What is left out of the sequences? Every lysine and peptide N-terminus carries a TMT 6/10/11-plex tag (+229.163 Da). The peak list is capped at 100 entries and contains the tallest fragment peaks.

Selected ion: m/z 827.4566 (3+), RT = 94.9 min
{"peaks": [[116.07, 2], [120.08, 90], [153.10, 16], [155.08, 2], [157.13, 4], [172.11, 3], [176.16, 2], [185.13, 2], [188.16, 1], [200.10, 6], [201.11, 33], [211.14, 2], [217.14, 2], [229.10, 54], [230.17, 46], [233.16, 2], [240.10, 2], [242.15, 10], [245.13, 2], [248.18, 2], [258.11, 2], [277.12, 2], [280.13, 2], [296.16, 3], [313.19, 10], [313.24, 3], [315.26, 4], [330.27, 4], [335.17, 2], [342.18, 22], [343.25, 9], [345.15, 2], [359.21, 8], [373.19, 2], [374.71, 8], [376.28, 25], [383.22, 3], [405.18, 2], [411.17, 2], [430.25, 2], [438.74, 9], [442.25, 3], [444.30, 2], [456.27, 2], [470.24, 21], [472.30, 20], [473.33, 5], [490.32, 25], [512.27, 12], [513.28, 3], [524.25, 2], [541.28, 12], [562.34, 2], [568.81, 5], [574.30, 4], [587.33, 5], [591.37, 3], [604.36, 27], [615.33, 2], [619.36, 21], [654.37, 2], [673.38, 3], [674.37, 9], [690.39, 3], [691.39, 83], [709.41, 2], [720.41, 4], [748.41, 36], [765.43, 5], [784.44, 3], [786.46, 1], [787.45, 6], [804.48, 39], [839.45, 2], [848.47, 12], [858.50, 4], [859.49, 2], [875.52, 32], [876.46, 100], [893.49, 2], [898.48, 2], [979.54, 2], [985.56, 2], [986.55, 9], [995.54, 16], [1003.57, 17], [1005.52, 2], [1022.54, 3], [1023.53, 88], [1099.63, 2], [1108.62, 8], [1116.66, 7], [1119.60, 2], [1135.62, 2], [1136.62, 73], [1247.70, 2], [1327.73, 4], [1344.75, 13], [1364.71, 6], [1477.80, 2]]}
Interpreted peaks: 120.08 F immonium, 157.13 AI-CO internal, 172.11 QA-CO internal, 185.13 AI internal, 200.10 QA internal, 201.11 PM-CO internal, 211.14 LP internal, 217.14 ML-CO internal, 229.10 PM internal, 230.17 tag ion, 240.10 EQ-H2O internal, 242.15 LQ internal, 245.13 ML internal, 258.11 EQ internal, 277.12 EF internal, 313.19 LQA internal, 315.26 a(1), 342.18 LPM internal, 343.25 b(1), 373.19 MLQ internal, 376.28 y(1), 405.18 FEQ internal, 444.30 a(2), 470.24 PMLQ internal, 472.30 b(2), 490.32 y(2), 541.28 PMLQA internal, 587.33 y(3)-NH3, 591.37 a(3), 604.36 y(3), 619.36 b(3), 654.37 PMLQAI internal, 673.38 y(4)-H2O, 674.37 y(4)-NH3, 691.39 y(4), 720.41 y(11)-H2O²⁺, 748.41 b(4), 786.46 y(5)-H2O, 787.45 y(5)-NH3, 804.48 y(5), 848.47 a(5), 875.52 y(6), 876.46 b(5), 985.56 y(7)-H2O, 986.55 y(7)-NH3, 995.54 a(6), 1003.57 y(7), 1005.52 b(6)-H2O, 1023.53 b(6), 1099.63 y(8)-NH3, 1108.62 a(7), 1116.66 y(8), 1119.60 b(7)-NH3, 1136.62 b(7), 1247.70 y(9), 1327.73 y(10)-NH3, 1344.75 y(10), 1364.71 b(9), 1477.80 b(10)
Suggested sequence: IEFEQFLPMLQAISNNK - secure
PTMs: only the fixed ones
Elemental formula: C108[13C]8H184N24[15N]2O31S
Precursor error: -2.9 ppm
Bond coverage: 16 of 16
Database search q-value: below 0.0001
Source protein: Myosin light chain 1/3, skeletal muscle isoform (MYL1, F7AX54)
Order not shown by the fragments: none

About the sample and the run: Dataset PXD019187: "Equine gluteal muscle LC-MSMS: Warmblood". The sample originates from Equus caballus. Sample details: strain: Warmblood; material: gluteus medius muscle; mixed groups: myofibrillar myopathy and control horses in one TMT10 set; extract: RIPA buffer protein extract, tryptic peptides. The proteins underwent trypsin digestion. Run on Q Exactive HF.